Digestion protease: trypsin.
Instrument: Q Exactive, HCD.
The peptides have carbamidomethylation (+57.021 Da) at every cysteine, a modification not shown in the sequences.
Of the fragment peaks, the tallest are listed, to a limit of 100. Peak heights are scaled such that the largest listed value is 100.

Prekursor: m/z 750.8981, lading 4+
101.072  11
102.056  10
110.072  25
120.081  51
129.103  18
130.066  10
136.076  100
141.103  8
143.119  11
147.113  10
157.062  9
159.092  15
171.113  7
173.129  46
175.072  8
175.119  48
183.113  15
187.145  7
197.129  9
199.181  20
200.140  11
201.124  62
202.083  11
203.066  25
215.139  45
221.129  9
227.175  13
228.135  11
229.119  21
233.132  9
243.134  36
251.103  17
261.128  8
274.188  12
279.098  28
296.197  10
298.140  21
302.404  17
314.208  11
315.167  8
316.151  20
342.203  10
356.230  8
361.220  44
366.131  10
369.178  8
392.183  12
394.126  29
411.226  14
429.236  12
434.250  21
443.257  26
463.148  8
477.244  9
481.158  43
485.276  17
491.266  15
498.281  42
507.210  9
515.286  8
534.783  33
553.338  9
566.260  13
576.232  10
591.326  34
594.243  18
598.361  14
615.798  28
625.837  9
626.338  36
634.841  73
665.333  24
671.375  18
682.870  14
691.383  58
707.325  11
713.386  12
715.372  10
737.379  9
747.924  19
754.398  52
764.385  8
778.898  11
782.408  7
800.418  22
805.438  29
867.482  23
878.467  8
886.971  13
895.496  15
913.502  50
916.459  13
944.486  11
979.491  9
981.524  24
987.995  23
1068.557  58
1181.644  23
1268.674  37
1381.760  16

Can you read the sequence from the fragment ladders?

From precursor m/z 750.8981 and charge 4+, the neutral mass comes to 2999.563 Da.

y-ion series, C-terminus onward, starting at 19.018 (water plus a proton):
y1 175.119: +156.101 = R
y2 274.188: +99.069 = V
y3 361.220: +87.032 = S
y4 498.281: +137.061 = H
y5 626.338: +128.057 = Q
y6 754.398: +128.060 = Q
y7 867.482: +113.084 = L/I
y8 981.524: +114.042 = N
y9 1068.557: +87.033 = S
y10 1181.644: +113.087 = L/I
y11 1268.674: +87.030 = S
y12 1381.760: +113.086 = L/I
Taking the last y ion from MH+ leaves 1618.81 = a gap of unknown composition

The b-ion series, read from the N-terminus, with a start of 1.007 (one proton):
b2 243.134: +242.127 = possibly E + L/I, or K + N
b ion 485.276: +242.142 = possibly E + L/I, or K + N
b ion 598.361: +113.085 = L/I
b ion 713.386: +115.025 = D
b ion 800.418: +87.032 = S
b ion 913.502: +113.084 = L/I

Between the cleavages of b 913.502 and y 1381.760, by the precursor mass: 706.32 = a gap of unknown composition

Combined: [242.127 Da][242.142 Da]LDSL[706.32 Da]LSLSNLQQHSVR. These steps give only the mass of each gap. L = Leu or Ile.

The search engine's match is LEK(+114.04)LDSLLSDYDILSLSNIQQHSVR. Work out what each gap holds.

242.127 = LE (calculated 242.127)
242.142 = K(+114.04) (calculated 242.138)
706.32 = LSDYDI (calculated 706.317)
The whole peptide comes to 2999.556 Da, against 2999.563 measured.

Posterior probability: 99%
Fragment ions:
m/z 101.072: immonium Q
m/z 102.056: immonium E
m/z 110.072: immonium H
m/z 136.076: immonium Y
m/z 173.129: SL-CO internal
m/z 175.072: DS-CO internal
m/z 175.119: y1
m/z 183.113: SL-H2O internal
m/z 199.181: LL-CO internal
m/z 200.140: NI-CO internal
m/z 201.124: SL internal
m/z 202.083: SN internal
m/z 203.066: DS internal
m/z 215.139: a2
m/z 227.175: LL internal
m/z 228.135: NI internal
m/z 229.119: LD internal
m/z 243.134: b2
m/z 251.103: DY-CO internal
m/z 274.188: y2
m/z 279.098: DY internal
m/z 296.197: SLL-H2O internal
m/z 298.140: LDS-H2O internal
m/z 314.208: SLL internal
m/z 315.167: LSN internal
m/z 316.151: LDS internal
m/z 342.203: DIL internal
m/z 356.230: K(+114.04)L internal
m/z 361.220: y3
m/z 366.131: SDY internal
m/z 392.183: YDI internal
m/z 394.126: DYD internal
m/z 429.236: LDSL internal
m/z 434.250: y7(2+)
m/z 481.158: SDYD internal
m/z 485.276: b3
m/z 491.266: y8(2+)
m/z 498.281: y4
m/z 507.210: DYDI internal
m/z 534.783: y9(2+)
m/z 591.326: y10(2+)
m/z 598.361: b4
m/z 625.837: y11-H2O(2+)
m/z 626.338: y5
m/z 634.841: y11(2+)
m/z 682.870: y12-NH3(2+)
m/z 691.383: y12(2+)
m/z 713.386: b5
m/z 747.924: y13(2+)
m/z 754.398: y6
m/z 782.408: b6-H2O
m/z 800.418: b6
m/z 805.438: y14(2+)
m/z 867.482: y7
m/z 886.971: y15(2+)
m/z 895.496: b7-H2O
m/z 913.502: b7
m/z 944.486: y16(2+)
m/z 979.491: y17-NH3(2+)
m/z 981.524: y8
m/z 987.995: y17(2+)
m/z 1068.557: y9
m/z 1181.644: y10
m/z 1268.674: y11
m/z 1381.760: y12